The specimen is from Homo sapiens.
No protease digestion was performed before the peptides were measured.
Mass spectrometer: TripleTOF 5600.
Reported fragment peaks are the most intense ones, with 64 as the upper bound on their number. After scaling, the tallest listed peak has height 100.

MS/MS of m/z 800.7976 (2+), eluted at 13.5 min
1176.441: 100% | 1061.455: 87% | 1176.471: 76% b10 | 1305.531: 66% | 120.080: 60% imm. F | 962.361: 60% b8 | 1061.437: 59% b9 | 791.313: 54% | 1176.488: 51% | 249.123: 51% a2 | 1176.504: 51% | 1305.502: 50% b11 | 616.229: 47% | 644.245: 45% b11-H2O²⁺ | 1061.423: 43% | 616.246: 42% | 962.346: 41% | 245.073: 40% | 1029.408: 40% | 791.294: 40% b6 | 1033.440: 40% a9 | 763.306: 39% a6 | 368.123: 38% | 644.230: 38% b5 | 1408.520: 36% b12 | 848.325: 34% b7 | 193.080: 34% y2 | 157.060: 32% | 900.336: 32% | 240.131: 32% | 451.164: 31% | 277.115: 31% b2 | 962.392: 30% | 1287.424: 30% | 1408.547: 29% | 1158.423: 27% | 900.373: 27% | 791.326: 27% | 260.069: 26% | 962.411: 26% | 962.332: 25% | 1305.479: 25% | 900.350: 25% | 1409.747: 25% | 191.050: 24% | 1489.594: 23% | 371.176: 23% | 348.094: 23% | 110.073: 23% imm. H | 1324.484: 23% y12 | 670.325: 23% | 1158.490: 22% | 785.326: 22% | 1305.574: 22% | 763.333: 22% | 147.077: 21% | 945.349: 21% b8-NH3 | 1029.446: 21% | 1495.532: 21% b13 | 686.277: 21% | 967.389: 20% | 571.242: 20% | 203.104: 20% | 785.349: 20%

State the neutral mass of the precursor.
Neutral mass = 2 × (m/z − 1.00728) = 1599.581 Da.

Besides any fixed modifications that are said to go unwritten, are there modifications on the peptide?
None to report.

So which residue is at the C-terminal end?
S, that is, serine.

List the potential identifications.
FEDDHFGNVDECSS
Confidence in the match: 0.99
Also possible: none close

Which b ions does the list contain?
b2, b5, b6, b7, b8, b9, b10, b11, b12 and b13.

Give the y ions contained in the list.
y2 and y12.

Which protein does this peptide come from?
Lysosome-associated membrane glycoprotein 3 (LAMP3, Q9UQV4), residues 365 to 378.